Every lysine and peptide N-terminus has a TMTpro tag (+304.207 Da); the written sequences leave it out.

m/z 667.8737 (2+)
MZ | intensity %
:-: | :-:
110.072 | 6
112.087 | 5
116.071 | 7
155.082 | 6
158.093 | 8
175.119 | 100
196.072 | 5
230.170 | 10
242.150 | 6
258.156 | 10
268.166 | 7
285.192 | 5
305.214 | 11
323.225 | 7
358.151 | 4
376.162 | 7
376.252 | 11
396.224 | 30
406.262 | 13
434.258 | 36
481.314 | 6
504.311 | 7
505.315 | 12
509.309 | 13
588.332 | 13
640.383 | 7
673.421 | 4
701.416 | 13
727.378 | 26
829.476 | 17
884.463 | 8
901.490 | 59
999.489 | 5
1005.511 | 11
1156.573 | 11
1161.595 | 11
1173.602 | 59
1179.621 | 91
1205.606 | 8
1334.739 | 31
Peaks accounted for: 112.09 -> Imm-R-NH3 | 158.09 -> y1-NH3+ | 175.12 -> y1+ | 268.17 -> internal PGL | 305.21 -> tag ion | 376.16 -> y2-NH3+ | 396.22 -> internal PGLQ | 406.26 -> a1+ | 434.26 -> b1+ | 509.31 -> internal PGLQI | 588.33 -> b3+ | 673.42 -> a4+ | 701.42 -> b4+ | 727.38 -> internal PGLQIW[Dioxidation] | 829.48 -> b5+ | 884.46 -> y7-NH3+ | 901.49 -> y7+ | 1334.74 -> prec+
Plausible peptides: {"EPGLQIW[Dioxidation]R": 0.90}
Formula: C54[13C]7H96N14[15N]2O17 | Calculated mass: 1333.7315 Da | Precursor error: +1.0 ppm | Bonds covered: 5 of 7 | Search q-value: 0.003 | Neutral mass: 1333.733 Da

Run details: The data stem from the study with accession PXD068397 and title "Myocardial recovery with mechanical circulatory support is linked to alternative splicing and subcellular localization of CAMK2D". This one is from Homo sapiens. The peptides come from proteins digested with trypsin. The data come from Q Exactive HF-X. These are deconvoluted peaks, so an ion of higher charge, the precursor included, can appear at its 1+ m/z.